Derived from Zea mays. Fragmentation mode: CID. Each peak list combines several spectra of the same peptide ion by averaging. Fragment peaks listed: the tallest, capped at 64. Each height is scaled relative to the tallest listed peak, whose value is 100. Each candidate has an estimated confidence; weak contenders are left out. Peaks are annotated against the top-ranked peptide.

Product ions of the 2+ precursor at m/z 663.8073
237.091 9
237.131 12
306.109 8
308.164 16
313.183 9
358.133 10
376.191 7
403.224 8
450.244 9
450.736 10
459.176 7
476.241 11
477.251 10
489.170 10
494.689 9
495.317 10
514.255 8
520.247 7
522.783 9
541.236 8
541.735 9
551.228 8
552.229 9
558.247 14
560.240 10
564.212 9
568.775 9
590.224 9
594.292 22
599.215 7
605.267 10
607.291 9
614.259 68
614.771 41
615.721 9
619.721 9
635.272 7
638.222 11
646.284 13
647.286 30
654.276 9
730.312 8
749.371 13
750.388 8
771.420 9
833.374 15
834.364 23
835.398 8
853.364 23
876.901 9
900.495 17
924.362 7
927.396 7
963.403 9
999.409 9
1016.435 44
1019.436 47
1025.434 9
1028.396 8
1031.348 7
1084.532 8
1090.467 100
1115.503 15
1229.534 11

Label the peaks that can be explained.
mz,ion
403.224,y3
647.286,y5
833.374,y6
1019.436,y8
1090.467,y9
614.259,y10^2+
237.131,b2
308.164,b3
924.362,b8
514.255,y4-H2O
605.267,y10-H2O^2+
614.771,y10^2+ isotope

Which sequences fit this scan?
#1 VHAGEWDEVER | 99%

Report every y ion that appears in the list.
y3, y5, y6, y8, y9 and y10.

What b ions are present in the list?
b2, b3 and b8.